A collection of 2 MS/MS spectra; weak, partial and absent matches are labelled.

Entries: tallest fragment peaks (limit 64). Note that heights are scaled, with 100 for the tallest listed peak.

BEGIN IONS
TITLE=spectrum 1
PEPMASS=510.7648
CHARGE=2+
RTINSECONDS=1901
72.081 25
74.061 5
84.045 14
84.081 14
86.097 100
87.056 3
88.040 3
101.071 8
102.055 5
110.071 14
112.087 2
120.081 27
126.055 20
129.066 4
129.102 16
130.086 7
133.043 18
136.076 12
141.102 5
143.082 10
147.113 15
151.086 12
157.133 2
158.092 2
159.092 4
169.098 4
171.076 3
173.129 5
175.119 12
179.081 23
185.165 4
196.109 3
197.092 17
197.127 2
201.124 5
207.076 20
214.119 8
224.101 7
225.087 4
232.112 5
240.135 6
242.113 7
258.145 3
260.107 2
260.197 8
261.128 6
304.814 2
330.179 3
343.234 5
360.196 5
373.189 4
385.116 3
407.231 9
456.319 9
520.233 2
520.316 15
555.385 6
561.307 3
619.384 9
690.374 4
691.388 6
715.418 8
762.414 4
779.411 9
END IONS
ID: (ac)-QAC(cam)VLM(ox)IK (likely)
Peak annotations:
- imm(V), 72.081
- imm(Q-NH3), 84.045
- imm(K-NH3), 84.081
- imm(L/I), 86.097
- imm(Q), 101.071
- y1-H2O+, 129.102
- y1-NH3+, 130.086
- imm(C(cam)), 133.043
- a1+, 143.082
- y1+, 147.113
- b1+, 171.076
- a2+, 214.119
- b2-H2O+, 224.101
- b2-NH3+, 225.087
- b2+, 242.113
- y2+, 260.197
- y3-CH4SO+, 343.234
- internal-VLM(ox), 360.196
- internal-C(cam)VL, 373.189
- b3-NH3+, 385.116
- y3+, 407.231
- y4-CH4SO+, 456.319
- y4+, 520.316
- y5-CH4SO+, 555.385
- y5+, 619.384
- y6-CH4SO+, 715.418
- y6+, 779.411

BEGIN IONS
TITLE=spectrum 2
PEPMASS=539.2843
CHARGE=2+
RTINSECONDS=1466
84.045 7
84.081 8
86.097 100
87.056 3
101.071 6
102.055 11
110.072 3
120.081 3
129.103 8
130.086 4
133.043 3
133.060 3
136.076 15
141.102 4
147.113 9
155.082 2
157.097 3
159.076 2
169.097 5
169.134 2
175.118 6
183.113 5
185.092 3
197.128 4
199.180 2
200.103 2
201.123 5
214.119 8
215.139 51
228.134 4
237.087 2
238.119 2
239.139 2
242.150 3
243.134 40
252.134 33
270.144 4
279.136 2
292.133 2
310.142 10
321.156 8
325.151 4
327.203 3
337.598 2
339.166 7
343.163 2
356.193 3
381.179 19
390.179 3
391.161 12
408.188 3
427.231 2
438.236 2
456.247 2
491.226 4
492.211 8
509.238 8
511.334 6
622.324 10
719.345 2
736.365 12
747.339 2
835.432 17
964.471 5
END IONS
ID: LEVNLQAM(diox)K (very likely)
Peak annotations:
- imm(E-H2O), 84.045
- imm(K-NH3), 84.081
- imm(L/I), 86.097
- imm(N), 87.056
- imm(Q), 101.071
- imm(E), 102.055
- y1-H2O+, 129.103
- y1-NH3+, 130.086
- y1+, 147.113
- internal-QA, 200.103
- internal-VN, 214.119
- a2+, 215.139
- internal-NL, 228.134
- internal-LQ, 242.150
- b2+, 243.134
- y2-H2O+, 292.133
- y2+, 310.142
- internal-EVN-H2O, 325.151
- internal-VNL, 327.203
- internal-EVN, 343.163
- internal-NLQ, 356.193
- y3+, 381.179
- internal-NLQA, 427.231
- b4-H2O+, 438.236
- b4+, 456.247
- y4-H2O+, 491.226
- y4-NH3+, 492.211
- y4+, 509.238
- y5+, 622.324
- y6-NH3+, 719.345
- y6+, 736.365
- y7+, 835.432
- y8+, 964.471

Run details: The sample material stems from Homo sapiens. Protein digestion was performed with trypsin. The measurements used Q Exactive HF as the mass spectrometer and HCD for fragmentation.